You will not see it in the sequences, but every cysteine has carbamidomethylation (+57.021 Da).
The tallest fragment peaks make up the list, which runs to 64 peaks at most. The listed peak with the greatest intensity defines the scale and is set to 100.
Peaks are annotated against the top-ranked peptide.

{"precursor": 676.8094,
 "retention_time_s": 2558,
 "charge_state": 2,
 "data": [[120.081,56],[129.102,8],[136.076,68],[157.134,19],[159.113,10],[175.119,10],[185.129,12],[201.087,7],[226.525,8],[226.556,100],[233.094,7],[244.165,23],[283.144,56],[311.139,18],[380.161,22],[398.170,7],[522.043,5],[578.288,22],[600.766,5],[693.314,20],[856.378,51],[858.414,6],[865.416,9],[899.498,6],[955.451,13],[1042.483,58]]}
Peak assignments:
m/z 175.119: y1
m/z 578.288: y5
m/z 693.314: y6
m/z 856.378: y7
m/z 955.451: y8
m/z 1042.483: y9
m/z 311.139: b2
m/z 398.170: b3
m/z 380.161: b3-H2O
m/z 283.144: a2
m/z 120.081: imm. F
m/z 136.076: imm. Y
Best candidate: FYSVYDTTNSR
Confidence: 0.99
Molecular formula: C60H85N15O21
Calculated mass: 1351.6044 Da
Mass error: -0.1 ppm
Explained intensity: 64%
Bonds covered: 6 of 10
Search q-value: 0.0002
Source protein: Peptidase A1 domain-containing protein (FOMPIDRAFT_1022024, S8G0A7)
Observed mass: 1351.604 Da
Order not fixed by the main ion series: F1-Y2, T7-S10

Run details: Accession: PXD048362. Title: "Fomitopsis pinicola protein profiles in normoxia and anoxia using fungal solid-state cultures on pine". Sample species: Fomitopsis pinicola. The peptides come from proteins digested with trypsin. The peptides were measured on Orbitrap Exploris 480.